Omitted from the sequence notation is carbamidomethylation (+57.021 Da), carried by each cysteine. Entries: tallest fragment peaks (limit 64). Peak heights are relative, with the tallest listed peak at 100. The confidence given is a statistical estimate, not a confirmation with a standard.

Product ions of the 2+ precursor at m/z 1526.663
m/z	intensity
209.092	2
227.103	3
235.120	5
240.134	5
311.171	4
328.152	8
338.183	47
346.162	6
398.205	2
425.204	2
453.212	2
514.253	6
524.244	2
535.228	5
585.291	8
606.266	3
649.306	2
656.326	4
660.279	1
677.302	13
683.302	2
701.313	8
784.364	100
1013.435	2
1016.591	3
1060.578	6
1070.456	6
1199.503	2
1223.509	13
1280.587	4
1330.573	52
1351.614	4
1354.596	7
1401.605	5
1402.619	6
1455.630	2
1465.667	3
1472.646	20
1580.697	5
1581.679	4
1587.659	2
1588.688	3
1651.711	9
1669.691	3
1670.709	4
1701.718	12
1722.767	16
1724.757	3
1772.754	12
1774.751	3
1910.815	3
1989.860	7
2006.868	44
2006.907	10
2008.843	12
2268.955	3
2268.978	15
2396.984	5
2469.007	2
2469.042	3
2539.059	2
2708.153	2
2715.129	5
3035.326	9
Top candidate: (ac)-TTTPAAASSTDPHANDAAPYGGGDPYADYR, very high
PTMs: acetylation on the N-terminus | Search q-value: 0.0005 | Protein: Probable allantoicase (alc, A0ABY3Z750) | Protein positions: 2-31 | Observed mass: 3051.311 Da | Order not shown by the fragments: T1-T3, P4-A5, S8-D11, P12-H13, P19-Y20, G22-D24, P25-Y26, Y29-R30
Matched peaks:
ion	m/z
b2-H2O	227.103
int PH	235.120
int PAA	240.134
int PAAA	311.171
b3-H2O	328.152
y2	338.183
b3	346.162
int PAAAS	398.205
b4-H2O	425.204
y3	453.212
b5	514.253
y4	524.244
int PHAND	535.228
b6	585.291
int PHANDA	606.266
b7	656.326
y6	784.364
y9	1013.435
y10	1070.456
b13	1280.587
y12	1330.573
b14	1351.614
y13	1401.605
y13 iso1	1402.619
y14-NH3	1455.630
b15	1465.667
y14	1472.646
b16	1580.697
y15	1587.659
b17	1651.711
y16	1701.718
b18	1722.767
y17	1772.754
y19-NH3	1989.860
y19	2006.868
b24	2268.955
y23	2396.984
y25	2539.059
b28	2715.129

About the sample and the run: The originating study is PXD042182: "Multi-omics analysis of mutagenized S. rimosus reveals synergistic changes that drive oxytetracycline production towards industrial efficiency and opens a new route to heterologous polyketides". Source species: Streptomyces rimosus subsp. rimosus. The sample: material: cells. The proteins were cleaved with trypsin. These spectra were measured on Q Exactive HF. The peak lists were processed by MaxQuant, which moves fragments of known charge to their 1+ m/z.